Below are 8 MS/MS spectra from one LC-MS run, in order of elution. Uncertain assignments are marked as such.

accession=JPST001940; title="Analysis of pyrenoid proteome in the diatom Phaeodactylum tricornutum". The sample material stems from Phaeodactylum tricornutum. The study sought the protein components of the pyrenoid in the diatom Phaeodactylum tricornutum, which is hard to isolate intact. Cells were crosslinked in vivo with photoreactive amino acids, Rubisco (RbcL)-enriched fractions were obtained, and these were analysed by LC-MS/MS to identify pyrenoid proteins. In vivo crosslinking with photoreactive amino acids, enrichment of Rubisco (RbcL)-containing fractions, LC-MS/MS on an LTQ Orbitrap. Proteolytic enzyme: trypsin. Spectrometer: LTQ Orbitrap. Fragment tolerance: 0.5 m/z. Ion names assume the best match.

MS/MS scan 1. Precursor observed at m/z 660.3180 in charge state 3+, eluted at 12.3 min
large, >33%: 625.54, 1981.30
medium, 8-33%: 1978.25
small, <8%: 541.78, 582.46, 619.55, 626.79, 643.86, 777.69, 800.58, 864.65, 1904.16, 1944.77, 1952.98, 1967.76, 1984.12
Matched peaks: -
Peptide: no confident match

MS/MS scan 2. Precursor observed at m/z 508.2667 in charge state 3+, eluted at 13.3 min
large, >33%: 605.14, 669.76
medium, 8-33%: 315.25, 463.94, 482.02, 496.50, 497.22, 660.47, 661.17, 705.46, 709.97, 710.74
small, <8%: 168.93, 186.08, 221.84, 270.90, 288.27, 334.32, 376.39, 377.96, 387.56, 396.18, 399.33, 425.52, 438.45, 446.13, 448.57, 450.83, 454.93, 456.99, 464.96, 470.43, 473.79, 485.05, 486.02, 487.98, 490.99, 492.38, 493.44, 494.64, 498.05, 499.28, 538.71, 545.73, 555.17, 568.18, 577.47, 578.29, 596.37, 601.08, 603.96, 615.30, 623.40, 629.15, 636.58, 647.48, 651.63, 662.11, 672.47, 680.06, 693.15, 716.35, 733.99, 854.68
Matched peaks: b2+ = 186.08 | b3+ = 315.25 | y6++ = 376.39 | y8++ = 497.22 | y10++ = 605.14 | y11-H2O++ = 660.47 | y11++ = 669.76
Peptide: NAETNEISVVYKR
Estimated probability: 75%

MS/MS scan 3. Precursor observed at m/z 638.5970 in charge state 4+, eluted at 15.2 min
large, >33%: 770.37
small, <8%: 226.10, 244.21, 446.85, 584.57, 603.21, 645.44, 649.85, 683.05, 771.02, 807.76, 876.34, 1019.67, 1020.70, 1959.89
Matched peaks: y2-H2O+ = 226.10 | y2+ = 244.21 | b12++ = 645.44 | b18+++ = 649.85 | b19+++ = 683.05 | b21+++ = 770.37 | b16++ = 876.34 | y9-H2O+ = 1019.67 | y9-H2O+ iso1 = 1020.70
Peptide: RIESYKDGGVAIPQVHPVVFDPK
Estimated probability: 90%
Mods: none; Organism: Phaeodactylum tricornutum

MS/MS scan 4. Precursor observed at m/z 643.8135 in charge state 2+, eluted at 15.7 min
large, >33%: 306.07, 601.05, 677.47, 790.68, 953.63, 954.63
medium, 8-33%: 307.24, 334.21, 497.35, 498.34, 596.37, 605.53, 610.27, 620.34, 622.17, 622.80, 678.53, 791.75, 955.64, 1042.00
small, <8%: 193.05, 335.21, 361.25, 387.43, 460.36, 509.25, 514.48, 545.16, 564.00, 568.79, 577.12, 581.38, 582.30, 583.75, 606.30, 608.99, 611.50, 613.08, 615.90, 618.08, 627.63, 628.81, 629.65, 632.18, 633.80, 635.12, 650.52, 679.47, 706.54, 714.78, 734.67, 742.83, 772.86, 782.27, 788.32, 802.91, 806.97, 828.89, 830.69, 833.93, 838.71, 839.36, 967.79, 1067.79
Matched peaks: -
Peptide: unassigned

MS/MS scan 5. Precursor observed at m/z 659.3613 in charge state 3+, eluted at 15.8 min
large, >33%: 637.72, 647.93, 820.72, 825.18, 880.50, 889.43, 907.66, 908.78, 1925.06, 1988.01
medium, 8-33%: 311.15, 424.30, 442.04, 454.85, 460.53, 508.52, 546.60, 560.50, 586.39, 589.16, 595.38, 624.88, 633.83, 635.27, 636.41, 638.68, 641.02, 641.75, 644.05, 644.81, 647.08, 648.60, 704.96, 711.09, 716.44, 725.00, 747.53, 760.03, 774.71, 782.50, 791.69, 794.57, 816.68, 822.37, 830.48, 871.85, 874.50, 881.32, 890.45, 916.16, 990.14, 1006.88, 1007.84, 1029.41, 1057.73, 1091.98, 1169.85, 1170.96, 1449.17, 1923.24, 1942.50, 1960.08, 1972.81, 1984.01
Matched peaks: b3-NH3+ = 311.15 | y8++ = 460.53 | y10++ = 546.60 | y5+ = 560.50 | y13++ = 725.00 | y14++ = 774.71 | y15++ = 825.18 | y16++ = 889.43
Peptide: AKQTVEIDGDFLVLDGKK
Estimated probability: 90%
Mods: none; Organism: Phaeodactylum tricornutum

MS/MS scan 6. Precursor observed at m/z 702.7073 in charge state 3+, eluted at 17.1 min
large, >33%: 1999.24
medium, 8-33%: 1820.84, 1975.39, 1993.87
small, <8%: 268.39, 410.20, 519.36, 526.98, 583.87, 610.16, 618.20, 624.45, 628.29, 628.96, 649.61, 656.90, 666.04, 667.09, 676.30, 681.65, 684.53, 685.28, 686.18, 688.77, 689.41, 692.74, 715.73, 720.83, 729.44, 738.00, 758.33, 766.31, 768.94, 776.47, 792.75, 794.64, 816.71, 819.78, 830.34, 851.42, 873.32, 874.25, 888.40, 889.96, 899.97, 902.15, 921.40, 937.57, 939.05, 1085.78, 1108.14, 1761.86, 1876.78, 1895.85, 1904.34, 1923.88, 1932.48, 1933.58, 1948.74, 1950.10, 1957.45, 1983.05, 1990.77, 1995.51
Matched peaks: -
Peptide: not identified

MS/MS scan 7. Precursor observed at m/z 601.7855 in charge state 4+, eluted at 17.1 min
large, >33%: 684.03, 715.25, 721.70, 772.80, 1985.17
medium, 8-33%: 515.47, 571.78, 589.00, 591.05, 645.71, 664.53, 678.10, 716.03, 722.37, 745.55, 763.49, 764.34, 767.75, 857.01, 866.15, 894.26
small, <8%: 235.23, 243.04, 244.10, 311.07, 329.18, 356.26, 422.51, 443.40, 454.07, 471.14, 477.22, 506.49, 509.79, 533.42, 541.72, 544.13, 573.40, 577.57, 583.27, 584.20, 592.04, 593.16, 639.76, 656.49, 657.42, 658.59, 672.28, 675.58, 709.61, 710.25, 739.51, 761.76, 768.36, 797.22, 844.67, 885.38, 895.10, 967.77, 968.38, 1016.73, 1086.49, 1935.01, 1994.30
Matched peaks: b3+ = 243.04 | b4+ = 356.26 | b5+ = 471.14 | y11+++ = 477.22 | y12+++ = 515.47 | y8++ = 533.42 | y13+++ = 577.57 | y9++ = 591.05 | y15+++ = 645.71 | y10++ = 664.53 | y16-NH3+++ or y16-H2O+++ = 678.10 | y16+++ = 684.03 | y11++ = 715.25 | y17+++ = 721.70 | y12-H2O++ = 763.49 | y19+++ = 764.34 | y12++ = 772.80 | y14++ = 894.26 | y15++ = 967.77
Peptide: NGAIDFGWDTFDEETQFKKR
Estimated probability: 99%
Mods: none

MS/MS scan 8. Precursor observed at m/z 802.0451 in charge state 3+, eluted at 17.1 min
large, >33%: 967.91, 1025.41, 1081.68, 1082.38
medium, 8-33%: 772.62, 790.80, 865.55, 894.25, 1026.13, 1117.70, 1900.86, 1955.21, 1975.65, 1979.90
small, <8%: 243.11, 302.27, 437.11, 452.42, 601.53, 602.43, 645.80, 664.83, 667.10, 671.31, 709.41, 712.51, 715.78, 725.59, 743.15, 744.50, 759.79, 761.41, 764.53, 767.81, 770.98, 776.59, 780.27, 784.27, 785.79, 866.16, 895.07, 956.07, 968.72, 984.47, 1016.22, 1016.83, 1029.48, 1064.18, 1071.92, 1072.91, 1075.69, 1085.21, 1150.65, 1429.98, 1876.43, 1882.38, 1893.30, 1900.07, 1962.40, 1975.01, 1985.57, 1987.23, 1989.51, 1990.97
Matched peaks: b3+ = 243.11 | y12++ = 772.62 | b14-H2O++ or b14-NH3++ = 790.80 | y13++ = 865.55 | y14++ = 894.25 | y15++ = 967.91 | y16++ = 1025.41 | y17++ = 1081.68
Peptide: NGAIDFGWDTFDEETQFKKR
Estimated probability: 90%
Mods: none